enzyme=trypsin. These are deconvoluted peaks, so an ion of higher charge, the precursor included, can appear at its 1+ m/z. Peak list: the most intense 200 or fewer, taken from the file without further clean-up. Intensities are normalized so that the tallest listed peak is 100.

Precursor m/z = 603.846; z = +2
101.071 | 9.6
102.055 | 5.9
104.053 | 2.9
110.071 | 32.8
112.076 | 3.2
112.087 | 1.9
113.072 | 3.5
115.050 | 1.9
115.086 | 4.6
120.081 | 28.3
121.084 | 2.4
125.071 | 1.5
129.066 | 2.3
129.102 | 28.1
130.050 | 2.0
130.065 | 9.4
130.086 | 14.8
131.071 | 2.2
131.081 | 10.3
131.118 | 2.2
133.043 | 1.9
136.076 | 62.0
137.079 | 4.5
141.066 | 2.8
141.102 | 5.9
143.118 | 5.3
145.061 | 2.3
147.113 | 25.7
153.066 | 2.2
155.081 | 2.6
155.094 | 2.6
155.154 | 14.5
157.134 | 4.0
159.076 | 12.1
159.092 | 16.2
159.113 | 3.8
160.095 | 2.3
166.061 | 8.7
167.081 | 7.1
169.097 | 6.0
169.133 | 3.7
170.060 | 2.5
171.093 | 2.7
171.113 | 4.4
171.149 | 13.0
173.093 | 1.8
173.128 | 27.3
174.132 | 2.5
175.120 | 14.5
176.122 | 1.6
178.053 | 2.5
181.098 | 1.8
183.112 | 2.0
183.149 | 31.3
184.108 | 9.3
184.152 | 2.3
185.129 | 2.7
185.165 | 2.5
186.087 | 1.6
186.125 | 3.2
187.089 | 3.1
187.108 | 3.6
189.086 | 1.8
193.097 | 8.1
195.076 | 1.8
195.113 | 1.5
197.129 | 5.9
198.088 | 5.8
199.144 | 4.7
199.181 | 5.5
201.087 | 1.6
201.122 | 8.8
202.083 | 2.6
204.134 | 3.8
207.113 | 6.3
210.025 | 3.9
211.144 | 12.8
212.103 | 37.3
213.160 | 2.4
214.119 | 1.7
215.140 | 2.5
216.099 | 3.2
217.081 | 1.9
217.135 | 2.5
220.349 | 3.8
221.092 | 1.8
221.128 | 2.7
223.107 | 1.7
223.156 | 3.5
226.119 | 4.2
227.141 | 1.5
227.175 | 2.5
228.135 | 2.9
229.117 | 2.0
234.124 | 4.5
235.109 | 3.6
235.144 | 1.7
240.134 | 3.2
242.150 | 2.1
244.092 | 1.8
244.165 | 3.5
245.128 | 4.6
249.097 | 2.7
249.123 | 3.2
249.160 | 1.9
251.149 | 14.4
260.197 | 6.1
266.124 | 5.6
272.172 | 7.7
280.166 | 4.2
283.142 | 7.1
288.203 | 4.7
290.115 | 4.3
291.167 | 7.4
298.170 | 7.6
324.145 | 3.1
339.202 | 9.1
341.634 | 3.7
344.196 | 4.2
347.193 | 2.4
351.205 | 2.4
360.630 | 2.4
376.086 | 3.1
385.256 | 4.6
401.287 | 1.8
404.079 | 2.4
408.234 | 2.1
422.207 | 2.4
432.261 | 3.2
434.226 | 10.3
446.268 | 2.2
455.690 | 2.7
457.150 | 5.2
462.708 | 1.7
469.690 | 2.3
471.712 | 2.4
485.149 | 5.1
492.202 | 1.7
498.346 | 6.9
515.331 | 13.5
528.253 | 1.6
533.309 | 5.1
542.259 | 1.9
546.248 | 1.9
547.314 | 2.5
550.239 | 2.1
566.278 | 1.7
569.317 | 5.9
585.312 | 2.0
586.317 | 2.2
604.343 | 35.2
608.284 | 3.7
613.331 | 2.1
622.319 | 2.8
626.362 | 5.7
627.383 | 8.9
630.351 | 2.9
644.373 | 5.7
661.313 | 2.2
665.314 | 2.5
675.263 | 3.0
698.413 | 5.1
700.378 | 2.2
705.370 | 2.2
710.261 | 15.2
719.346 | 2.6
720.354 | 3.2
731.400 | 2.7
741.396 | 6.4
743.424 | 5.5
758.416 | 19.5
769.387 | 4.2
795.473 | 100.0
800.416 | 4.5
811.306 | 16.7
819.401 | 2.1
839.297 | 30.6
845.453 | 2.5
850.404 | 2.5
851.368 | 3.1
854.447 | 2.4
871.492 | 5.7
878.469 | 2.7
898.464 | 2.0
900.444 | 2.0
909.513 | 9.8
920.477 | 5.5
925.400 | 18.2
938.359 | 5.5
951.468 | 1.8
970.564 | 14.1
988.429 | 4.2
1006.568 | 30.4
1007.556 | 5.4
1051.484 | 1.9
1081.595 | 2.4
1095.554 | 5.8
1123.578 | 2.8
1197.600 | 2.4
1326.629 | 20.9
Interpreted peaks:
102.055,immonium E
112.087,immonium R-17
173.128,a2
174.132,a2 13C
175.120,y1
176.122,y1 13C
183.112,b2-18
201.122,b2
272.172,y2
280.166,b3-18
283.142,internal NPA
385.256,y3
622.319,internal PNPAEL
627.383,y5
698.413,y6
795.473,y7
909.513,y8
1006.568,y9
Proposed peptide: SLPNPAELLPR
Confidence in the match: almost certain
PTMs: none; Elemental formula: C54H91N15O16; Calculated mass: 1205.6768 Da; Share of listed intensity explained: 18%; Bond coverage: 8 of 10; Order taken from the database: S1-L2, E7-L8